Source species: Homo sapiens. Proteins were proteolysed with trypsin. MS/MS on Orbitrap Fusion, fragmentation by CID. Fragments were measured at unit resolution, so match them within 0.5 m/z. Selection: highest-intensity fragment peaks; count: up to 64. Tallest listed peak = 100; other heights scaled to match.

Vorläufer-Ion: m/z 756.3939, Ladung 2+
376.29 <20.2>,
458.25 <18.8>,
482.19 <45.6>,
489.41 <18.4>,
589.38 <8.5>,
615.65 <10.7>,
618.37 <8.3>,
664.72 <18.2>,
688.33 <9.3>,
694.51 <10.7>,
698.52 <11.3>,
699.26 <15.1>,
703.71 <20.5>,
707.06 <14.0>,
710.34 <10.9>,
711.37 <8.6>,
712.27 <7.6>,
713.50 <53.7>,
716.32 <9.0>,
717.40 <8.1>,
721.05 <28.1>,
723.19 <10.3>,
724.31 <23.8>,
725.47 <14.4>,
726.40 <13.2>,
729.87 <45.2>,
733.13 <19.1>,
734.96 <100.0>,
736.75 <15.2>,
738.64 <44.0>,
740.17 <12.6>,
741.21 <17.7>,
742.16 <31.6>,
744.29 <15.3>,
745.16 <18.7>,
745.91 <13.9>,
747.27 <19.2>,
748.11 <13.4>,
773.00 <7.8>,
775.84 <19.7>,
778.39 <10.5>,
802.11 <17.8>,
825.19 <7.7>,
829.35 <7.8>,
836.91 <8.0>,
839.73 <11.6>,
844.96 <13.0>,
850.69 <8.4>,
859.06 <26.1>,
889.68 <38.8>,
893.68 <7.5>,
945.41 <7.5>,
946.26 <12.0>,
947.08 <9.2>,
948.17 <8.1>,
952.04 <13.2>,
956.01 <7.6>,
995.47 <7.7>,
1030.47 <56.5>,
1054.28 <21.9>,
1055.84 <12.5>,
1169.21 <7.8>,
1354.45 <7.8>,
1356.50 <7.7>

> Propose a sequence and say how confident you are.
[TMT6plex]-IDMVNLDGSYR (probable)

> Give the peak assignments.
b2 at 458.25 | y4 at 482.19 | b3 at 589.38 | b4 at 688.33 | y6 at 710.34 | p-H2O^2+ at 747.27 | b7 at 1030.47